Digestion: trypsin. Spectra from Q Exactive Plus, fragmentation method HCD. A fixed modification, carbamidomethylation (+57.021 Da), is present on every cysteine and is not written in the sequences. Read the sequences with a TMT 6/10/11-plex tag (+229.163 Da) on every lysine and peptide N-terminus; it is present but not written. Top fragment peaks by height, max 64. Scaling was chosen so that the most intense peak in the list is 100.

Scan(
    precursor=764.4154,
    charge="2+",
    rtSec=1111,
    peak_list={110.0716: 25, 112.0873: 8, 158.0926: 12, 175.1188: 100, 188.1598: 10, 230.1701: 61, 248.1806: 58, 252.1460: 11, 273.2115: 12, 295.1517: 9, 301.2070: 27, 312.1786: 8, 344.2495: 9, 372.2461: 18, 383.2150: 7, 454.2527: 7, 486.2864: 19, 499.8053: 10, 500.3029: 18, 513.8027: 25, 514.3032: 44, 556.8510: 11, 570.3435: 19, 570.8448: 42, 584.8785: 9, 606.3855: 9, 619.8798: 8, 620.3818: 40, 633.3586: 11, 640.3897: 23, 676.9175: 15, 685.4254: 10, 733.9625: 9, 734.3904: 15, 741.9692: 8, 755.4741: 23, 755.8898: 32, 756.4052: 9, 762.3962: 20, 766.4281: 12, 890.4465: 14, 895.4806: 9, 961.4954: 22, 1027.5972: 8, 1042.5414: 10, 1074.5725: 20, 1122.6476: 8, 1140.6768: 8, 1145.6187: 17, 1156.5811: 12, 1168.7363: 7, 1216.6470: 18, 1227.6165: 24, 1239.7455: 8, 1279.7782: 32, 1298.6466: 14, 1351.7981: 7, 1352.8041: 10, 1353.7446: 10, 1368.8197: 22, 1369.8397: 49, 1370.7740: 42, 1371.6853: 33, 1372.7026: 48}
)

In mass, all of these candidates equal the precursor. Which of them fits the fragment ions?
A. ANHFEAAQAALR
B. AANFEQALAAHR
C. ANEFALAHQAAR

Candidate B, AANFEQALAAHR.

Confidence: 0.99
Peaks accounted for:
175.1188,y1
230.1701,cleaved tag
755.8898,prec-NH3²⁺
301.2070,b1
110.0716,imm(H)
1227.6165,y11
961.4954,b7
762.3962,b5
1074.5725,b8
486.2864,b3
1216.6470,b10
372.2461,b2
1145.6187,b9
890.4465,b6
1156.5811,y10
273.2115,a1
766.4281,y7
158.0926,y1-NH3
633.3586,b4
1042.5414,y9
344.2495,a2
295.1517,y2-NH3
895.4806,y8
312.1786,y2
112.0873,imm(R-NH3)
454.2527,y4
383.2150,y3